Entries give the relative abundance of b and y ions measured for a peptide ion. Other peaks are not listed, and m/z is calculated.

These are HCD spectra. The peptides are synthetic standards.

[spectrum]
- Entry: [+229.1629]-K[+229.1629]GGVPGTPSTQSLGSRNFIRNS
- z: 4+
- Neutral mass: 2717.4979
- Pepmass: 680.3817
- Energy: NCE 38
[106.050,5] y1
[220.093,4] y2
[294.218,8] b1++
[322.728,7] b2++
[351.239,88] b3++
[376.194,8] y3
[400.773,100] b4++
[477.810,31] b6++
[489.278,6] y4
[525.776,4] y9++
[528.334,95] b7++
[555.289,5] y15+++
[582.318,4] y10++
[587.428,5] b1
[620.377,22] b9++
[636.346,7] y5
[670.901,13] b10++
[701.471,26] b3
[734.930,5] b11++
[740.387,10] y13++
[744.083,7] b18+++
[750.389,11] y6
[778.446,8] b12++
[781.778,9] b19+++
[783.903,15] y14++
[800.539,34] b4
[832.429,63] y15++
[882.953,6] y16++
[911.464,22] y17++
[959.990,59] y18++
[1055.661,6] b7
[1066.546,7] y21++

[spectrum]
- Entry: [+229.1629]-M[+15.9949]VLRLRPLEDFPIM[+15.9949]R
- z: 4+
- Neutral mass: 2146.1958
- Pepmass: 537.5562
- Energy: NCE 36
[175.119,50] y1
[266.649,26] y4++
[322.154,4] y2
[338.886,1] b6+++
[340.183,3] y5++
[371.237,22] b7+++
[373.233,4] b4++
[377.206,4] b1
[435.238,12] y3
[451.946,7] b9+++
[476.274,9] b2
[490.288,100] b10+++
[520.289,1] y12+++
[532.291,41] y4
[539.311,37] b11+++
[556.352,3] b7++
[571.662,24] b12+++
[589.358,3] b3
[591.006,6] y14+++
[609.357,15] b13+++
[679.360,24] y5
[701.879,1] y11++
[734.929,13] b10++
[794.387,4] y6
[808.463,9] b11++

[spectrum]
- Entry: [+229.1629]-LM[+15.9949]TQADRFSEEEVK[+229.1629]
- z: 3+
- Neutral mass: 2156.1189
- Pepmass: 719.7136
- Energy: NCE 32
[343.254,5] b1
[376.276,9] y1
[475.344,6] y2
[490.290,1] b2
[531.284,3] b7++
[591.337,2] b3
[604.387,5] y3
[626.840,17] y8++
[684.354,3] y9++
[712.856,2] b10++
[719.396,100] b4
[733.429,6] y4
[777.377,2] b11++
[783.902,8] y11++
[834.426,4] y12++
[841.898,3] b12++
[862.472,2] y5
[891.432,2] b13++
[905.460,4] b6
[907.943,1] y13++
[949.504,3] y6
[1096.572,3] y7

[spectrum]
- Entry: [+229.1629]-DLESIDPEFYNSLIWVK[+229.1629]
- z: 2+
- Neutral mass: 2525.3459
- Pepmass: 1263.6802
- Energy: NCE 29
[345.197,7] b1
[376.276,19] y1
[458.281,3] b2
[475.344,11] y2
[587.324,9] b3
[661.423,26] y3
[674.356,7] b4
[774.508,4] y4
[787.440,13] b5
[887.592,3] y5
[902.467,100] b6
[974.624,3] y6
[1088.667,7] y7
[1128.562,3] b8
[1251.730,4] y8
[1275.631,3] b9
[1624.894,56] y11
[1739.921,9] y12
[1752.853,3] b13
[1865.937,6] b14
[1940.037,2] y14

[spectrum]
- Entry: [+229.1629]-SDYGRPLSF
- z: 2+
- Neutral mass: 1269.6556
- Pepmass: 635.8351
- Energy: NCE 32
[166.086,12] y1
[253.118,22] y2
[317.202,11] b1
[366.202,2] y3
[404.711,74] b5++
[432.229,100] b2
[453.238,4] b6++
[463.255,24] y4
[509.780,16] b7++
[553.296,34] b8++
[595.292,21] b3
[619.356,3] y5
[652.314,17] b4
[676.378,7] y6
[808.415,9] b5
[839.441,77] y7
[954.468,10] y8

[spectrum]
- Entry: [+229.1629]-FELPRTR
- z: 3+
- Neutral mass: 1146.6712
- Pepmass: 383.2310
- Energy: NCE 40
[175.119,55] y1
[265.164,20] y4++
[276.167,23] y2
[321.706,23] y5++
[377.239,100] b1
[386.227,9] y6++
[432.268,2] y3
[436.763,2] b5++
[506.281,95] b2
[529.320,13] y4
[619.365,9] b3
[642.405,3] y5
[716.418,1] b4
[771.447,4] y6

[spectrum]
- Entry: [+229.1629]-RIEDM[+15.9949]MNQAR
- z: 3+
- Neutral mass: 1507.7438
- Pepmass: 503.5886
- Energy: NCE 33
[175.119,26] y1
[193.639,2] b1++
[246.156,5] y2
[310.153,2] y5++
[314.703,13] b3++
[372.216,100] b4++
[374.215,6] y3
[445.734,3] b5++
[488.258,25] y4
[511.254,6] b6++
[568.276,10] b7++
[619.298,16] y5
[632.305,14] b8++
[667.823,12] b9++
[766.333,9] y6

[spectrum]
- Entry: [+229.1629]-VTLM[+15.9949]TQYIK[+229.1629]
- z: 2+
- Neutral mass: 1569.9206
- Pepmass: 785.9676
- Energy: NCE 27
[329.239,100] b1
[376.276,100] y1
[430.286,46] b2
[489.360,38] y2
[543.370,38] b3
[652.423,31] y3
[690.406,23] b4
[780.482,31] y4
[791.453,15] b5
[881.529,38] y5
[919.512,23] b6
[1028.565,15] y6
[1082.575,15] b7
[1141.649,15] y7
[1195.659,31] b8
[1242.697,46] y8

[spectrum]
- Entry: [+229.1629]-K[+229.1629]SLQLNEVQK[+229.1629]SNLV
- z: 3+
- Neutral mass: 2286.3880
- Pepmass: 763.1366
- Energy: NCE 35
[118.086,1] y1
[231.170,5] y2
[294.218,3] b1++
[337.734,9] b2++
[394.276,28] b3++
[458.305,94] b4++
[514.847,41] b5++
[571.869,57] b6++
[587.428,7] b1
[636.390,100] b7++
[674.460,3] b2
[685.924,38] b8++
[749.953,16] b9++
[787.544,6] b3
[789.503,20] y5
[915.603,11] b4
[917.562,32] y6
[928.582,8] b10++
[972.098,4] b11++
[1016.630,18] y7
[1028.687,5] b5
[1029.120,7] b12++
[1145.673,11] y8
[1259.716,11] y9
[1271.772,5] b7
[1370.841,2] b8
[1372.800,6] y10

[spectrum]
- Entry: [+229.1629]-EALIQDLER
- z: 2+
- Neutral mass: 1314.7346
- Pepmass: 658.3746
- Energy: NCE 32
[175.119,70] y1
[304.162,4] y2
[359.213,31] b1
[417.246,100] y3
[430.250,26] b2
[532.273,6] y4
[543.334,50] b3
[656.418,42] b4
[660.331,8] y5
[773.415,13] y6
[784.477,16] b5
[886.499,13] y7
[899.504,99] b6
[957.536,30] y8
[1012.588,15] b7
[1141.630,24] b8